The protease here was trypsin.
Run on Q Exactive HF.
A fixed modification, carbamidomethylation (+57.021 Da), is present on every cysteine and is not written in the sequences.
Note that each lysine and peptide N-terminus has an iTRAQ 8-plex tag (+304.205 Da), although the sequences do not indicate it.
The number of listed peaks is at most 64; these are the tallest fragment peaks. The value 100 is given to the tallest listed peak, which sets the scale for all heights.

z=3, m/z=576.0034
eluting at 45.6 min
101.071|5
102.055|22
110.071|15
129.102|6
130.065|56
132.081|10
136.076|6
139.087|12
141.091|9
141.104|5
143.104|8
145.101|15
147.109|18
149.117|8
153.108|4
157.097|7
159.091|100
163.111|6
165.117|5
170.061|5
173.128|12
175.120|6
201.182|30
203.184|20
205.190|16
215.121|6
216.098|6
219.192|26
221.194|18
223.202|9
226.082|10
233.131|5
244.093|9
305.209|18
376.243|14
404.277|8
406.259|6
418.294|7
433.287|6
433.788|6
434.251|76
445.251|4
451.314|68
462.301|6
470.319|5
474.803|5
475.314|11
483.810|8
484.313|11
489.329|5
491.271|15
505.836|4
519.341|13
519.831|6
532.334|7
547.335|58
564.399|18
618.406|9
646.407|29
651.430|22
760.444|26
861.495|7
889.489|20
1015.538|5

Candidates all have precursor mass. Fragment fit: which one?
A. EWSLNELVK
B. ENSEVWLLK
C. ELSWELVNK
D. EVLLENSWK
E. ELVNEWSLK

Answer: E (ELVNEWSLK).

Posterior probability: 99%
Annotation: 159.091 [Imm-W] | 434.251 [b(1)] | 451.314 [y(1)] | 547.335 [b(2)] | 646.407 [b(3)] | 760.444 [b(4)] | 102.055 [Imm-E] | 651.430 [y(3)] | 889.489 [b(5)] | 564.399 [y(2)] | 305.209 [intact tag] | 519.341 [a(2)] | 226.082 [internal NE-18] | 244.093 [internal NE] | 618.406 [a(3)] | 861.495 [a(5)] | 406.259 [a(1)] | 216.098 [internal NE-28]